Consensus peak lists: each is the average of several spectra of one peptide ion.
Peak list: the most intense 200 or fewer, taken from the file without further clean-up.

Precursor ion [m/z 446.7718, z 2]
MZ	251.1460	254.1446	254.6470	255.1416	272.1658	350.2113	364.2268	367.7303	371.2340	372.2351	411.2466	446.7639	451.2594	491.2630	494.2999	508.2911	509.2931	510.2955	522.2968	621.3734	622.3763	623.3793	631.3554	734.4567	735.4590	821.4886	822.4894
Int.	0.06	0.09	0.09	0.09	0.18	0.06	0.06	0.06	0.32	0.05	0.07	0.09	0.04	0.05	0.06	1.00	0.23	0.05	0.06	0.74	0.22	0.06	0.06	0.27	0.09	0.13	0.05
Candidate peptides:
1. ASLLHVPR 99%
Elemental formula: C40H69N13O10; Matched intensity: 69%; Cleavages seen: 4 of 7
Ions assigned: 371.2340 is y3+ +VPR, 508.2911 is y4+ +H, 734.4567 is y6+ +LL, 367.7303 is y6++, 821.4886 is y7+ +S, 411.2466 is y7++, 522.2968 is b5+, 255.1416 is y2-NH3+, 491.2630 is y4-NH3+, 254.1446 is b3-H2O+, 494.2999 is a5+, 446.7639 is prec++, 251.1460 is int LH, 350.2113 is int LHV, 364.2268 is int LLH, 451.2594 is int SLLH, 372.2351 is y3+ M+1, 509.2931 is y4+ M+1, 510.2955 is y4+ M+2, 735.4590 is y6+ M+1, 822.4894 is y7+ M+1

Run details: Sample species: Zea mays. The fragments were produced by CID.